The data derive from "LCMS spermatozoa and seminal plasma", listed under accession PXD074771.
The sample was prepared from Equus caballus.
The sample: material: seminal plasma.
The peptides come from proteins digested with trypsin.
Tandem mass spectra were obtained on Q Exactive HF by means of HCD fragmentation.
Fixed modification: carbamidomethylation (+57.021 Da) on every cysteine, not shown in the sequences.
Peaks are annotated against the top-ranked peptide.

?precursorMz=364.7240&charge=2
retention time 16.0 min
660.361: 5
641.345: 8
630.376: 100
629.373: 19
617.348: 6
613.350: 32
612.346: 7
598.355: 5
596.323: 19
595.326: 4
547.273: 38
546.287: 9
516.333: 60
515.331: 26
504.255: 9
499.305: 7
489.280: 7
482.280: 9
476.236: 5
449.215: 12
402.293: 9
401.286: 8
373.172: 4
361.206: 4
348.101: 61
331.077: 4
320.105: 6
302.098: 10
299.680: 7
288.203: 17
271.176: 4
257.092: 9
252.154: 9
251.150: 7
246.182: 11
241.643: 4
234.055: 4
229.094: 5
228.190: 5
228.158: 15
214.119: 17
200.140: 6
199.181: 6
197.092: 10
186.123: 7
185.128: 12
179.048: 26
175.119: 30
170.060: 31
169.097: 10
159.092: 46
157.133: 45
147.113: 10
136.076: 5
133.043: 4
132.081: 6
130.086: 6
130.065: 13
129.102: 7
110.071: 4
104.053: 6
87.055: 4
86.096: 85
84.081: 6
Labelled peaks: 86.096 immonium L/I, 87.055 a2, 175.119 y1, 186.123 a3, 214.119 b3, 271.176 y2-NH3, 288.203 y2, 515.331 y4
Shortlist:
1) GGVINLR (doubtful)
2) AAANIIR (doubtful)
More than one peptide fits the precursor and some of the fragments.